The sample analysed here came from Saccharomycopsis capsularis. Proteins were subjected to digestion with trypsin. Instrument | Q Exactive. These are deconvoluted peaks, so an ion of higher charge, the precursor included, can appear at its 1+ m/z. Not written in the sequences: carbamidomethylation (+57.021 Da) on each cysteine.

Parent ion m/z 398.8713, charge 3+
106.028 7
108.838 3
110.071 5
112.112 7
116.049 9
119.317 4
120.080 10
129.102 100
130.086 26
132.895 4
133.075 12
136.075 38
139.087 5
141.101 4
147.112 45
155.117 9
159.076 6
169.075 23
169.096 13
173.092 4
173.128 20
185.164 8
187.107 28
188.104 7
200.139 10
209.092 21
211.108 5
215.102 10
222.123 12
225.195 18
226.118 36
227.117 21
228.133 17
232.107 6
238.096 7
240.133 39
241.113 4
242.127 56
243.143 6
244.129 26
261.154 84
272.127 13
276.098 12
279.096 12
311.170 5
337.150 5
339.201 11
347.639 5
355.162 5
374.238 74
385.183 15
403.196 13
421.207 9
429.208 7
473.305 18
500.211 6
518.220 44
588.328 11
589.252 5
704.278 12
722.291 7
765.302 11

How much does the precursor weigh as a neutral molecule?
(m/z − 1.00728) × 3 = 1193.592 Da.

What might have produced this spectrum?
1. EKYDADVLNK [99%]

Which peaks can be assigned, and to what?
y1-18 = 129.102, y1-17 = 130.086, immonium Y = 136.075, y1 = 147.112, internal DV-28 = 187.107, internal LN-28 = 200.139, b3^2 = 211.108, internal DV = 215.102, internal LN = 228.133, b2-18 = 240.133, y2-18 = 243.143, y2-17 = 244.129, y2 = 261.154, internal YD = 279.096, y3 = 374.238, b3-18 = 403.196, b3 = 421.207, y4 = 473.305, b4-18 = 518.220, y5 = 588.328, b6-18 = 704.278, b6 = 722.291

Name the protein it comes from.
Ribosomal 60S subunit protein L11B (DASC09_010790, A0AAV5QGG4, Saccharomycopsis crataegensis), residues 183 to 192.

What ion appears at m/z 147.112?
The identity of the m/z 147.112 peak is y1: the last residue (K), charge 1+.

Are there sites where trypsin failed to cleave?
1, C-terminal to K2.

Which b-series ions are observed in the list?
b3 and b6.